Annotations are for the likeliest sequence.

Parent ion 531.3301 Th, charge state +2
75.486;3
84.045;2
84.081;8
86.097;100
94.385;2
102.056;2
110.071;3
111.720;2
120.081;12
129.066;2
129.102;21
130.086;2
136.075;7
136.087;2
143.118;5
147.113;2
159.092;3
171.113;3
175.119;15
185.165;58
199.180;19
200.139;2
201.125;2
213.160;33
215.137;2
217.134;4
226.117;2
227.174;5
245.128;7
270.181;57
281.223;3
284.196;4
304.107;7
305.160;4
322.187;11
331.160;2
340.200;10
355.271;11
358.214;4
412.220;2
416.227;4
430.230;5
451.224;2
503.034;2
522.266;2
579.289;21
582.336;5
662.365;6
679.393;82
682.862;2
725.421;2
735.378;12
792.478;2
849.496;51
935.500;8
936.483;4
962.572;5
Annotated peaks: y1 +R at 175.119, y2 +F at 322.187, y4 +FL at 582.336, y5 +P at 679.393, y5++ at 340.200, y6 +L at 792.478, y7 +G at 849.496, y8 +L at 962.572, b2 +VL at 213.160, b3 +G at 270.181, y2-NH3 at 305.160, y5-NH3 at 662.365, a2 at 185.165, int(LG-CO) at 143.118, int(LG) at 171.113, int(PF-CO) at 217.134, int(PF) at 245.128, int(LGL) at 284.196, int(LPF) at 358.214, imm. L/I at 86.097, imm. F at 120.081
Candidate sequences:
- VLGLPFLFR (confidence 99%)
Modified residues: none; Chemical formula: C54H84N12O10; Precursor mass error: +2.2 ppm; Explained intensity: 72%; Bond coverage: 7 of 8; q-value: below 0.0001; Measured neutral mass: 1060.646 Da
Apparently also in the isolation window: LLSDKVSIGVGAEFR (3+), giving b2 at 227.174, y4 at 522.266, y5 at 579.289, y7 at 735.378, y9 at 935.500

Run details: The material is from Maribacter sp. MAR_2009_72. Proteolysis was carried out with trypsin. Instrument: Q Exactive HF, HCD.